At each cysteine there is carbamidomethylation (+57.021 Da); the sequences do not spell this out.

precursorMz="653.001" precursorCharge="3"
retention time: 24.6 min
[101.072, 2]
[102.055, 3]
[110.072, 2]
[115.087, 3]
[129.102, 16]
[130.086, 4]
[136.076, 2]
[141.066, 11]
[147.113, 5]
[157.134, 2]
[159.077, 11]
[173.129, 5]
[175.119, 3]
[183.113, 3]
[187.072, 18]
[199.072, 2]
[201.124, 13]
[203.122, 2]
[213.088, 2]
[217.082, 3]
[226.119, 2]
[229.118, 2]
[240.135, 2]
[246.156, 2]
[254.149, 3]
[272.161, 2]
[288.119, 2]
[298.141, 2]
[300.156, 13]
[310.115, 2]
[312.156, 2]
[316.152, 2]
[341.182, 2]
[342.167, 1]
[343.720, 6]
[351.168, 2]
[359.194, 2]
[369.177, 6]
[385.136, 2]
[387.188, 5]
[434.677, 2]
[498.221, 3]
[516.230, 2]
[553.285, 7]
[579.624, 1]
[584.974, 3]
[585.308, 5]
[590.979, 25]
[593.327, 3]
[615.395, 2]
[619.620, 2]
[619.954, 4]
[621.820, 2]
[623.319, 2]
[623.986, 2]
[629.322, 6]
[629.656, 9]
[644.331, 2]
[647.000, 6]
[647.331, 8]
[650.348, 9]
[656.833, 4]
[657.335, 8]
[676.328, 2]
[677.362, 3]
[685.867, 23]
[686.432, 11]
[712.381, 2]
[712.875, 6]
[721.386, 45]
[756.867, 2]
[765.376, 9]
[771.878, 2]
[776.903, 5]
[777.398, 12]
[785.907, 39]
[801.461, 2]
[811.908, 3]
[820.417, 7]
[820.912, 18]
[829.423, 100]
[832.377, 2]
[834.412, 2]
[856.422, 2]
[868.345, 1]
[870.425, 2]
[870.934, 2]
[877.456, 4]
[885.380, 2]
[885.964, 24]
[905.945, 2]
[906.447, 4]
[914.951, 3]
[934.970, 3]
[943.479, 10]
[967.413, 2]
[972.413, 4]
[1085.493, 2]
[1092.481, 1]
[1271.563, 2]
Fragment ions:
ion	m/z
y1 +K	147.113
y5	615.395
y6 +A	686.432
y6++	343.720
y7 +D	801.461
y10++ +RNN	593.327
y11++ +N	650.348
y12++ +A	685.867
y13++ +A	721.386
y14++ +E	785.907
y15++ +S	829.423
y15+++	553.285
y16++ +L	885.964
y16+++	590.979
y17++ +D	943.479
y17+++	629.322
b2 +AD	187.072
b3 +L	300.156
b4 +S	387.188
b5 +E	516.230
b12	1271.563
b16++	870.425
b17++ +A	905.945
y1-H2O	129.102
y1-NH3	130.086
y2-NH3	201.124
y13-H2O++	712.381
y13-NH3++	712.875
y14-H2O++	776.903
y14-NH3++	777.398
y15-H2O++	820.417
y15-NH3++	820.912
y16-NH3++	877.456
y17-NH3++	934.970
b4-H2O	369.177
b5-H2O	498.221
a2	159.077
a3	272.161
a4	359.194
prec-H2O+++	647.000
prec-NH3+++	647.331
int SE-H2O	199.072
int SE	217.082
int DL	229.118
int SEA	288.119
int DLS-H2O	298.141
int DLS	316.152
imm(Q)	101.072
imm(E)	102.055
y17+++ isotope	629.656
b16++ isotope	870.934
b17++ isotope	906.447
Best hit: ADLSEAANRNNDALRQAK
ID confidence: 0.99
Also possible: n/a
PTMs: none
Elemental formula: C78H133N29O30
Matched intensity: 80%
Cleavages seen: 13 of 17
Source protein: Vimentin (VIM, P08670)
Neutral mass: 1955.981 Da

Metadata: Species of origin: Homo sapiens. Sample conditions: strain: K562; material: nuclear fraction; extract: total protein; method: nanoLC-MS/MS Q Exactive Plus, data-dependent. Fragmentation by HCD.